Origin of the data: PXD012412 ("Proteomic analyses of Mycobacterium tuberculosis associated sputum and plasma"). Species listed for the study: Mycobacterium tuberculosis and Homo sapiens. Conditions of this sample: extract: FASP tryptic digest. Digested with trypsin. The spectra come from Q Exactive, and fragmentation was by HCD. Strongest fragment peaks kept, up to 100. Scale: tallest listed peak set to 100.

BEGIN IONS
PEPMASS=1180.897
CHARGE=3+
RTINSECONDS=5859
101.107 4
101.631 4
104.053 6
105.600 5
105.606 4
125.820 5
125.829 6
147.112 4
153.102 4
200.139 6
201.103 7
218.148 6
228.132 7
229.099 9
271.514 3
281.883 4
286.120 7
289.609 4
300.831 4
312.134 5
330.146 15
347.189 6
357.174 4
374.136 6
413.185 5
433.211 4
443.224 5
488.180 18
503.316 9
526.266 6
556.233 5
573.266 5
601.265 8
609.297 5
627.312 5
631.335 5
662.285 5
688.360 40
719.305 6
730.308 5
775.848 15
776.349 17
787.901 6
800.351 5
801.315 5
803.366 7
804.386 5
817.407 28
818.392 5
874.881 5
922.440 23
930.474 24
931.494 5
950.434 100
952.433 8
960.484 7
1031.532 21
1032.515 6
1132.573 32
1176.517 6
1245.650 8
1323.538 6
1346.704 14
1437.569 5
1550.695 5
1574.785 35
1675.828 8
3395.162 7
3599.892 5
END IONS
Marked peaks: 950.434 b8, 688.360 y7, 1574.785 y15, 1132.573 y11, 817.407 y8, 930.474 y9, 922.440 a8, 1031.532 y10, 488.180 internal-PEM[Oxidation]N, 776.349 b13²⁺ isotope, 330.146 internal-TPM, 775.848 b13²⁺, 1346.704 y13, 229.099 internal-PM, 1675.828 y16, 1245.650 y12, 201.103 internal-PM-CO, 803.366 b7, 286.120 b3-H2O, 228.132 internal-NL, 787.901 y15²⁺, 374.136 internal-PEM[Oxidation], 1176.517 b10, 719.305 b12²⁺, 218.148 y2, 200.139 y2-H2O, 347.189 y3, 104.053 M immonium, 631.335 y6, 312.134 internal-TPM-H2O, 662.285 b11²⁺, 1550.695 b13, 874.881 b15-H2O²⁺, 357.174 internal-NLE, 147.112 y1, 101.107 K immonium
Peptide call: AMTVDREFPEM[Oxidation]NLESVTPMTLTTLEGGNLEAK, 0.99
Modified residues: oxidation on M11
Monoisotopic mass: 3539.6834 Da
Intensity explained: 75%
Protein's organism: Homo sapiens
Residues the ladder does not order: A1-E7, P9-E10, E14-V16, P18-M19, G27-L29